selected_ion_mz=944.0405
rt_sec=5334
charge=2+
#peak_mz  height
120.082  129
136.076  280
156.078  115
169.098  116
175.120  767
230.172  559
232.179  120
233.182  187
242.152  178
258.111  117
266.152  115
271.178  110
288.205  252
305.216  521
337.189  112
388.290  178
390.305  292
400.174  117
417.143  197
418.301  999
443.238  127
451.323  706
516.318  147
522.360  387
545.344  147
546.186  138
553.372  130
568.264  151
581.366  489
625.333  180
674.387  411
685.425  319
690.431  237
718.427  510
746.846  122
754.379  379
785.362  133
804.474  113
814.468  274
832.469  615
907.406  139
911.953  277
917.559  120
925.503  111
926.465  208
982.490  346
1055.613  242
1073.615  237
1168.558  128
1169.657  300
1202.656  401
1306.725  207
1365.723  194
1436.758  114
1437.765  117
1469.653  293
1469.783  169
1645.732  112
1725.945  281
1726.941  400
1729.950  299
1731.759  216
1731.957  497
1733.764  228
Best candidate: [TMTpro]-LYHNLQEYAK[TMTpro]
Conf.: 99%
Modified residues: a TMTpro tag on the N-terminus and a TMTpro tag on K10; Elemental formula: C75[13C]14H137N17[15N]4O23; Monoisotopic mass: 1886.0547 Da; Intensity explained: 49%; Precursor neutral mass: 1886.066 Da; Order taken from the database: L5-Q6
Marked peaks: Imm-Y = 136.076; int LQ = 242.152; int QE = 258.111; tag ion = 305.216; a1 = 390.305; b1 = 418.301; y1 = 451.323; y2 = 522.360; a2 = 553.372; b2 = 581.366; y3 = 685.425; a3 = 690.431; b3 = 718.427; a4 = 804.474; y4 = 814.468; b4 = 832.469; y5-NH3 = 925.503; y6 = 1055.613; b6 = 1073.615; y7 = 1169.657; b7 = 1202.656; y8 = 1306.725; b8 = 1365.723; b9 = 1436.758; b9 13C = 1437.765; y9 = 1469.783

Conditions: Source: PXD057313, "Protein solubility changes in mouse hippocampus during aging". Organism of origin: Mus musculus. Sample conditions: run type: fraction series; material: hippocampus; fraction: 7. The proteins were cleaved with trypsin. Spectra were acquired by HCD fragmentation; the instrument was Orbitrap Exploris 480.